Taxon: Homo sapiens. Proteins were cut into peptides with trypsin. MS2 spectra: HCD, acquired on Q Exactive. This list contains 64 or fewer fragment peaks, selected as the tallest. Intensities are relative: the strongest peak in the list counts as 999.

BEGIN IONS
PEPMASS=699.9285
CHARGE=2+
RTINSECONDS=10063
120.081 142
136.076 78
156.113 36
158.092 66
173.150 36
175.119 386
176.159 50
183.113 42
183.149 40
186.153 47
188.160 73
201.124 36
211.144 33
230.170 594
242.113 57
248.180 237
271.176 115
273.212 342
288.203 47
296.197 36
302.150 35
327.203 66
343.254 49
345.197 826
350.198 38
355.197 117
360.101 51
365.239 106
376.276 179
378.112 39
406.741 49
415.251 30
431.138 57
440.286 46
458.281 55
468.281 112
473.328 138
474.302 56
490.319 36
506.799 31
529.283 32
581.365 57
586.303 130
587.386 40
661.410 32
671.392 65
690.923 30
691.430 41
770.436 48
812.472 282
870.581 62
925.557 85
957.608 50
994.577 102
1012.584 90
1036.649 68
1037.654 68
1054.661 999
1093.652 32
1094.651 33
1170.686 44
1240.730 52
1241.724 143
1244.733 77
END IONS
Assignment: (tmt)-DPSGLLISVIR (prob. 99%)
Modifications: a TMT 6/10/11-plex tag on the N-terminus
Calculated monoisotopic mass: 1397.8445 Da
Intensity explained: 64%
Backbone bonds with an ion: 9 of 10
Organism: Homo sapiens
Order not fixed by the main ion series: none
Marked peaks: 158.092 y1-NH3 | 175.119 y1 | 183.113 internal IS-H2O | 201.124 internal IS | 230.170 tag ion | 242.113 internal PSG | 271.176 y2-NH3 | 288.203 y2 | 345.197 b1 | 355.197 internal PSGL | 468.281 internal PSGLL | 474.302 y4 | 529.283 b3 | 581.365 internal PSGLLI | 586.303 b4 | 587.386 y5 | 690.923 prec-H2O++ | 691.430 prec-H2O++ 13C | 812.472 b6 | 870.581 y8 | 925.557 b7 | 957.608 y9 | 994.577 b8-H2O | 1012.584 b8 | 1036.649 y10-H2O | 1037.654 y10-H2O 13C | 1054.661 y10 | 1093.652 b9-H2O | 1094.651 b9-H2O 13C